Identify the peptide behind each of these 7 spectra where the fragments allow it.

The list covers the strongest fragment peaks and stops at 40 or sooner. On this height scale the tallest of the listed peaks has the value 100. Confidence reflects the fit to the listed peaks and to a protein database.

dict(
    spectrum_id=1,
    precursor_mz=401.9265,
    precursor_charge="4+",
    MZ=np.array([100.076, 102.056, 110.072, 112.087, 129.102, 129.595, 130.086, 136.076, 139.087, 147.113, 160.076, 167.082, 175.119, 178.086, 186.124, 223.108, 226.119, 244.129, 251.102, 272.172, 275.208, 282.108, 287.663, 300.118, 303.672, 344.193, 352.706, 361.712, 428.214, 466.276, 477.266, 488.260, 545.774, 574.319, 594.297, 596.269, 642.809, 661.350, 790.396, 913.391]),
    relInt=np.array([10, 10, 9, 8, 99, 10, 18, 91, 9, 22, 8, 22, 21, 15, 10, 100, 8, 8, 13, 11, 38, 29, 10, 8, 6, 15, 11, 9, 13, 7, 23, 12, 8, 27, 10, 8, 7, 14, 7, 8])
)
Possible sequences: {"SYS[Phospho]PDGKESPSDKK": 0.95}
Elemental formula: C64H102N17O29P | Bonds covered: 10 of 13
Fragment ions: immonium E 102.056; y1-H2O 129.102; y2-NH3++ 129.595; y1-NH3 130.086; immonium Y 136.076; y1 147.113; internal GK 186.124; a2 223.108; internal DK 244.129; b2 251.102; y2 275.208; internal PSD-H2O 282.108; y5++ 287.663; internal PSD 300.118; internal PSDK 428.214; y4 477.266; y9++ 488.260; y10++ 545.774; y5 574.319; y11++ 594.297; y6 661.350; y7 790.396

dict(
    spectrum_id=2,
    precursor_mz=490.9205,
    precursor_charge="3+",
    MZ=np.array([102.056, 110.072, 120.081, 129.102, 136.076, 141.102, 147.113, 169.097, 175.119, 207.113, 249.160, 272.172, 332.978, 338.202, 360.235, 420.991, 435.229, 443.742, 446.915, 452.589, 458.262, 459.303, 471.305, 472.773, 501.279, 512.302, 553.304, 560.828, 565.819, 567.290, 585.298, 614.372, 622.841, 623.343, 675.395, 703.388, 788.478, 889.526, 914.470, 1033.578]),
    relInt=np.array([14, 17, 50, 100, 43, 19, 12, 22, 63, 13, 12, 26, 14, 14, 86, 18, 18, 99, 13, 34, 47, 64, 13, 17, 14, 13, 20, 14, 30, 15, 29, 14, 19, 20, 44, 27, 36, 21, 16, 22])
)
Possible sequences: {"KGGPGSTLS[Phospho]FVGKR": 0.99}
Elemental formula: C61H104N19O21P | Bonds covered: 4 of 13
Fragment ions: immonium F 120.081; b2-NH3 169.097; y1 175.119; y6-H3PO4++ 338.202; y3 360.235; p-H3PO4+++ 458.262; y4 459.303; y11-H3PO4++ 565.819; b7-H2O 567.290; b7 585.298; y13-H3PO4++ 622.841; y13-H3PO4++ M+1 623.343; y6-H3PO4 675.395; y7-H3PO4 788.478; y8-H3PO4 889.526; b10-H3PO4 914.470; y10-H3PO4 1033.578

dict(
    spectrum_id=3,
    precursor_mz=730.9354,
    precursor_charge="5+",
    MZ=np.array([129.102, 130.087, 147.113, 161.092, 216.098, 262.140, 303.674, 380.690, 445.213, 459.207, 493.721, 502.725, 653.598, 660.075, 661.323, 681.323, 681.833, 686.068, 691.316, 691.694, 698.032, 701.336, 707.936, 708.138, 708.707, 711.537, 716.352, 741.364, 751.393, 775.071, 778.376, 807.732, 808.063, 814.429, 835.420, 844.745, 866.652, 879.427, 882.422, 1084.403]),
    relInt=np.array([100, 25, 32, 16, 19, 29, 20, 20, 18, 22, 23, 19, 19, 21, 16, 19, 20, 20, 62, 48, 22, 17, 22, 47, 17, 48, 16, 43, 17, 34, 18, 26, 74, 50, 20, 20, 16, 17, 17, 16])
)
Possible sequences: no confident match

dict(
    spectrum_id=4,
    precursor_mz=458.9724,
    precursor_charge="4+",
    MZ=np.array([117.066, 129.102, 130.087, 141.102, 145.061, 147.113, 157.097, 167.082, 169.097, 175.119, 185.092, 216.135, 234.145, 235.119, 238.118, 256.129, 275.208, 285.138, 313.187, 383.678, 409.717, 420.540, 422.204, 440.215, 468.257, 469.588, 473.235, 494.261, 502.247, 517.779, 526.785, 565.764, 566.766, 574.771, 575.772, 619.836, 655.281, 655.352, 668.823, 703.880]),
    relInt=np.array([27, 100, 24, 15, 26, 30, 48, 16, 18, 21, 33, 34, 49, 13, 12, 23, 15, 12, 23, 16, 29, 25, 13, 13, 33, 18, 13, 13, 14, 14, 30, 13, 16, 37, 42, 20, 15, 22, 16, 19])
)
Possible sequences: no confident match

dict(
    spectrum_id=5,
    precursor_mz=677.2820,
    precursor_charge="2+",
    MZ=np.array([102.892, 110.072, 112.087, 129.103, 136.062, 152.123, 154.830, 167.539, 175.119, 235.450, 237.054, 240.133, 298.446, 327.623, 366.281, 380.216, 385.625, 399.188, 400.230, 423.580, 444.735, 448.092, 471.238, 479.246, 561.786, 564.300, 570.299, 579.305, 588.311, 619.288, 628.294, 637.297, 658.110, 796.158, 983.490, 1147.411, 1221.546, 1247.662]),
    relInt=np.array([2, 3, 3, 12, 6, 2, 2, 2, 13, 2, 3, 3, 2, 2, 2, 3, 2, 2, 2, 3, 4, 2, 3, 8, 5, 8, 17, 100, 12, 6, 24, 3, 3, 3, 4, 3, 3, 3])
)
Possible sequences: no reliable match

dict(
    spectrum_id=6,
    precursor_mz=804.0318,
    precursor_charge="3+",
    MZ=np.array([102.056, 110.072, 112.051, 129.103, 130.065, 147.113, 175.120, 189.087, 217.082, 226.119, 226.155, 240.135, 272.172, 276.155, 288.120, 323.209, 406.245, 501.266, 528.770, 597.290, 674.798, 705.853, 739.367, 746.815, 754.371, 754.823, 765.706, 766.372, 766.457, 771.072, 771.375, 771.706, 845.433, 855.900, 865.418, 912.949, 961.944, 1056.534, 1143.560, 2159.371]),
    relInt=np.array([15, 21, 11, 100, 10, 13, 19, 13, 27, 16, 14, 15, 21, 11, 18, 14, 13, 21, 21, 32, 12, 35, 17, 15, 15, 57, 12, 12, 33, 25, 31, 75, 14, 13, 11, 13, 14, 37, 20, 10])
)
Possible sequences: no confident match

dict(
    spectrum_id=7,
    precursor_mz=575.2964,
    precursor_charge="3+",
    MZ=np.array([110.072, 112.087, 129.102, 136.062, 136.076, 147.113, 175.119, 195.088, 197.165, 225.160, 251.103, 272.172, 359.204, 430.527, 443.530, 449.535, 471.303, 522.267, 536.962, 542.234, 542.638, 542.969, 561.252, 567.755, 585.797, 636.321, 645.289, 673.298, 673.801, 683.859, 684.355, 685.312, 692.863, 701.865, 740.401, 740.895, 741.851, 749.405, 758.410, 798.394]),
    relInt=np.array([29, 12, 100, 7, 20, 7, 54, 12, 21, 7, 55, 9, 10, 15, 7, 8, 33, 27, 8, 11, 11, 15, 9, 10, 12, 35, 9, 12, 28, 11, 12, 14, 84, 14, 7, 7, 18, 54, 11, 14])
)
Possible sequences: {"KLITSEEERS[Phospho]PAKR": 0.85, "KLITS[Phospho]EEERSPAKR": 0.10}
These differ only in where the modification sits.
Elemental formula: C69H123N22O27P | Bonds covered: 5 of 13
Fragment ions for the first candidate: immonium R-NH3 112.087; y1 175.119; b2-NH3 225.160; y4 471.303; p-H3PO4+++ 542.638; p-H3PO4+++ M+1 542.969; y10-H3PO4++ 585.797; y11-H3PO4++ 636.321; y11++ 685.312; y12-H3PO4++ 692.863; y12++ 741.851; y13-H3PO4++ 749.405; y13++ 798.394

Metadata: The sample analysed here came from Homo sapiens. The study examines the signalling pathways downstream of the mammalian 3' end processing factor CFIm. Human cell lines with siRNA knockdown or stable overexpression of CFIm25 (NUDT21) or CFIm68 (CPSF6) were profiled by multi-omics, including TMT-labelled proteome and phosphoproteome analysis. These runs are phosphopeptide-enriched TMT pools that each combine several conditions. Acquisition instrument: Q Exactive HF.